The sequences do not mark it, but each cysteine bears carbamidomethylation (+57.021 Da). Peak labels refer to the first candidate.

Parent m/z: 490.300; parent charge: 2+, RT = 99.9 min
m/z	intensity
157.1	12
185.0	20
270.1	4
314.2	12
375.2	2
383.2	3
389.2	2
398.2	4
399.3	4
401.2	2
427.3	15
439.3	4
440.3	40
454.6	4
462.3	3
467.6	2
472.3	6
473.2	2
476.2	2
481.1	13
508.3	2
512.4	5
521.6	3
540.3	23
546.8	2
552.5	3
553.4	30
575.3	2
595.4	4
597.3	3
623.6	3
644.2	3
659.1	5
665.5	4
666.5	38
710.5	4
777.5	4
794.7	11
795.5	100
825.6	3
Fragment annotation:
y2 +DK[Label:13C(6)15N(2)]	270.1
y3 +L	383.2
y4 +G	440.3
y5 +L	553.4
y6 +I	666.5
y7 +E	795.5
y7++	398.2
b2 +AL	185.0
b3 +E	314.2
b4 +I	427.3
b5 +L	540.3
b6 +G	597.3
b7 +L	710.5
b8 +D	825.6
y7-H2O	777.5
a2	157.1
a5	512.4
prec-H2O++	481.1
Potential peptides:
1. ALEILGLDK[Label:13C(6)15N(2)] (very strong)
Modifications: a heavy SILAC label on K9
Elemental formula: C38[13C]6H78N8[15N]2O14
Theoretical neutral mass: 978.5841 Da
Bond coverage: 7 of 8
Source protein: Acid sugar phosphatase (nagD, Q99VE8)
Organism: Staphylococcus aureus
Residues the ladder does not order: A1-L2

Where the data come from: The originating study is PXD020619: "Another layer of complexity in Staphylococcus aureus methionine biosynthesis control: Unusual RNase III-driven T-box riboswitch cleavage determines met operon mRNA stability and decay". Sample origin: Staphylococcus aureus subsp. aureus str. Newman. For digestion, trypsin was used. Fragmentation method: CID. Fragment tolerance: 0.5 m/z.